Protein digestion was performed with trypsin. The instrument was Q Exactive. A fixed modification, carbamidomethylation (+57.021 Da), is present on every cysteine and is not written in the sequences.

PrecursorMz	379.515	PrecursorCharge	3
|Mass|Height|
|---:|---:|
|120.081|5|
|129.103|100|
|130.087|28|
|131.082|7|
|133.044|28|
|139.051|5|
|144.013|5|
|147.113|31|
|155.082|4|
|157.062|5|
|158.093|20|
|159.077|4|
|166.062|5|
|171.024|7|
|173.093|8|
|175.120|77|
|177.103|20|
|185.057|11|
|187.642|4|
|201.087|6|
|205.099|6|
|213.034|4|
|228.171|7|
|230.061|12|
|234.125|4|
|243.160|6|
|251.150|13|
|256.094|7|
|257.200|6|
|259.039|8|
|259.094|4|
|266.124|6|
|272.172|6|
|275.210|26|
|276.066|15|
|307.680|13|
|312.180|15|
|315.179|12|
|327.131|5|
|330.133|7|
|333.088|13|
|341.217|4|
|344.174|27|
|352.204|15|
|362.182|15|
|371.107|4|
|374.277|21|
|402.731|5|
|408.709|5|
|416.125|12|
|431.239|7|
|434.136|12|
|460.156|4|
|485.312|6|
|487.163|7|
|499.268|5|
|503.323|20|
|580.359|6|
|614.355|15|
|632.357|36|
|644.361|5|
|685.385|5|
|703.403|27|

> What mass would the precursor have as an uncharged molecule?
The expression (m/z − 1.00728) × 3 evaluates to 1135.523 Da.

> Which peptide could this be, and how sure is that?
* CN[+0.9840]GTAEEVKK (very strong, 99%)

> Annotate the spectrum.
147.113 -> y1, 275.210 -> y2, 374.277 -> y3, 187.642 -> y3(2+), 503.323 -> y4, 632.357 -> y5, 703.403 -> y6, 352.204 -> y6(2+), 402.731 -> y7(2+), 431.239 -> y8(2+), 276.066 -> b2, 333.088 -> b3, 434.136 -> b4, 129.103 -> y1-H2O, 130.087 -> y1-NH3, 257.200 -> y2-H2O, 485.312 -> y4-H2O, 243.160 -> y4-H2O(2+), 614.355 -> y5-H2O, 307.680 -> y5-H2O(2+), 685.385 -> y6-H2O, 259.039 -> b2-NH3, 416.125 -> b4-H2O, 487.163 -> b5-H2O, 133.044 -> a1, 131.082 -> internal-GT-CO, 155.082 -> internal-TA-H2O, 159.077 -> internal-GT, 173.093 -> internal-TA, 201.087 -> internal-AE, 228.171 -> internal-VK, 259.094 -> internal-EE, 330.133 -> internal-AEE

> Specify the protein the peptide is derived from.
Triosephosphate isomerase, cytosolic (CTIMC, P48491), residues 13 to 22.

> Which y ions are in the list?
y1, y2, y3, y4, y5, y6, y7 and y8.

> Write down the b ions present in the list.
b2, b3 and b4.

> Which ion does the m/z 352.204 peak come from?
The peak at m/z 352.204 is y6(2+): the last 6 residues (AEEVKK), charge 2+.